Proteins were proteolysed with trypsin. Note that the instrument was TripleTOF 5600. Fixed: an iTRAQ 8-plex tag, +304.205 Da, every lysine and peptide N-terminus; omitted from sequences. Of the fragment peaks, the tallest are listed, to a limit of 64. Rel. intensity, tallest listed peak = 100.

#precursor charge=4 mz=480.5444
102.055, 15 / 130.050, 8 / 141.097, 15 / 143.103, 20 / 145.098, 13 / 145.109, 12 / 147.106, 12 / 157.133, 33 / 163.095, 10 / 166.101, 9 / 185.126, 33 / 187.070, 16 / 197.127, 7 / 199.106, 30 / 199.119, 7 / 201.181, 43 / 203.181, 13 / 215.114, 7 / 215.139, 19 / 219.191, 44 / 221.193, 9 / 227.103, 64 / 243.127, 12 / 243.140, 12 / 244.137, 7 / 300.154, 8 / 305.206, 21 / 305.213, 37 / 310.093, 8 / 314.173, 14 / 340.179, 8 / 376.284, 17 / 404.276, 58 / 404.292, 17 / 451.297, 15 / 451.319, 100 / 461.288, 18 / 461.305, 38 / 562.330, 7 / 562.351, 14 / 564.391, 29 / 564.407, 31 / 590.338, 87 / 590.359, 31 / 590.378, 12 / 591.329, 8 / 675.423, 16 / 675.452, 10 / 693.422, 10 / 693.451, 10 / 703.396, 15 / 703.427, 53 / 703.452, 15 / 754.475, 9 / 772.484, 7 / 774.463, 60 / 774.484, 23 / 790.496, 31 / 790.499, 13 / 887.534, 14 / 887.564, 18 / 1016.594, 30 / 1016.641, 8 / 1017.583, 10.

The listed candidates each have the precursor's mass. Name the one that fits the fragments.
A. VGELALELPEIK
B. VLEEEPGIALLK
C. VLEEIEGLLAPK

Option: A; peptide: VGELALELPEIK. Count the b and y ions that match: 11 for A, 3 for B and 3 for C.

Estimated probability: 99%
Fragment matches: y1 451.319; y2 564.407; y3 693.451; y4 790.496; b1 404.276; b2 461.305; b3 590.338; b4 703.427; b5 774.463; b6 887.564; b7 1016.594; y3-H2O 675.423; y4-H2O 772.484; a1 376.284; a3 562.351; internal GE 187.070; internal PE-CO 199.106; internal PE 227.103; internal GEL 300.154; internal ELA 314.173; imm(E) 102.055; cleaved tag 305.213